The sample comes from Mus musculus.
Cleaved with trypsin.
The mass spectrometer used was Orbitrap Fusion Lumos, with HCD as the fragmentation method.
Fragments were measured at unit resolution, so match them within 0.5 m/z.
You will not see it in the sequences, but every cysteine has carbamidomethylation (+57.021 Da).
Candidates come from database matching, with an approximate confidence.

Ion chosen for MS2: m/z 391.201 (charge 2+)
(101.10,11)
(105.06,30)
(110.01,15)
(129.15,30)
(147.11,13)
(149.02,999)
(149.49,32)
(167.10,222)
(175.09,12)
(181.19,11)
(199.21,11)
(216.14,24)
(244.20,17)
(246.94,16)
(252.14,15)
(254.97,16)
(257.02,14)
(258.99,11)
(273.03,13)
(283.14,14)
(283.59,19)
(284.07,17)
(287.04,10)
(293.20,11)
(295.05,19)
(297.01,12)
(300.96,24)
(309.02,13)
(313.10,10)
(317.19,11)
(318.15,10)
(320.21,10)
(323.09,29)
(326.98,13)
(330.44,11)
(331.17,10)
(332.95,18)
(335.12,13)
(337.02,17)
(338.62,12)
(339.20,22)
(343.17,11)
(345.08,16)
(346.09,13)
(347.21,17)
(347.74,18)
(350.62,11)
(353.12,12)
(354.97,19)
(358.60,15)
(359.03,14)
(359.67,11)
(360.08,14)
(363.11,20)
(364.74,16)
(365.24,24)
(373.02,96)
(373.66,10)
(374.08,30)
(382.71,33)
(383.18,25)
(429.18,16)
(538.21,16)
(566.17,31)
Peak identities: 566.17 is y5, 216.14 is b2 +SQ, 129.15 is y1-18
Interpretation: SQHNAPK (confidence 90%)
Mods: none; Chemical formula: C32H52N12O11; Cleavages seen: 1 of 6; From protein: 7-dehydrocholesterol reductase (Dhcr7, O88455); Location: 5-11; Protein's organism: Mus musculus